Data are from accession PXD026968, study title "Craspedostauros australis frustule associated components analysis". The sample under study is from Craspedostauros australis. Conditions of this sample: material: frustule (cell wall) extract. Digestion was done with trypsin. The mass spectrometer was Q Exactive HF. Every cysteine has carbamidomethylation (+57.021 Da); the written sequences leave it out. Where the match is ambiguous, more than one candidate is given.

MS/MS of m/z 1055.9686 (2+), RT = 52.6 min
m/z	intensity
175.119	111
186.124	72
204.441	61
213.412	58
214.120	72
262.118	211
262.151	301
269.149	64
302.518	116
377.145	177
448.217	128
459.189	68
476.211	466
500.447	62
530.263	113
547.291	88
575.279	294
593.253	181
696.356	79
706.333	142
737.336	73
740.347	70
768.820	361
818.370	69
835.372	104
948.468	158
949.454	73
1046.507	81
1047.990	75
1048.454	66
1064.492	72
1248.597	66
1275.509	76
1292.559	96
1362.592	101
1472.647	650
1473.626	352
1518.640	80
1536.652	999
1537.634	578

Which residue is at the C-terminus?
R, that is, arginine.

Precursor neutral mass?
M = (m/z − 1.00728) × 2 = 2109.923 Da.

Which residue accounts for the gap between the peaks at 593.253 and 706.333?
Gap 113.080: leucine or isoleucine (L/I), residue mass 113.084.

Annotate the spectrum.
175.119 -> y1 +R | 262.151 -> y2 +S | 593.253 -> y5 +TDD | 706.333 -> y6 +I | 835.372 -> y7 +E | 948.468 -> y8 +L | 1292.559 -> y11 +NDD | 1536.652 -> y13 +PM(+15.99) | 768.820 -> y13(2+) | 818.370 -> y14(2+) +V | 476.211 -> b4 | 575.279 -> b5 +V | 1048.454 -> b9 | 1275.509 -> y11-NH3 | 1472.647 -> y13-CH4SO | 1518.640 -> y13-H2O | 459.189 -> b4-NH3 | 448.217 -> a4 | 547.291 -> a5 | 186.124 -> internal NV-CO | 214.120 -> internal NV | 262.118 -> internal FN | 377.145 -> internal DFN

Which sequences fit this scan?
VDFNVPM(+15.99)NDDLEITDDSR
Estimated confidence: firm, 99%
Also possible: none close

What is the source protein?
Phosphoglycerate kinase (CAUS1442_LOCUS5237, A0A7R9ZL45), residues 52 to 69.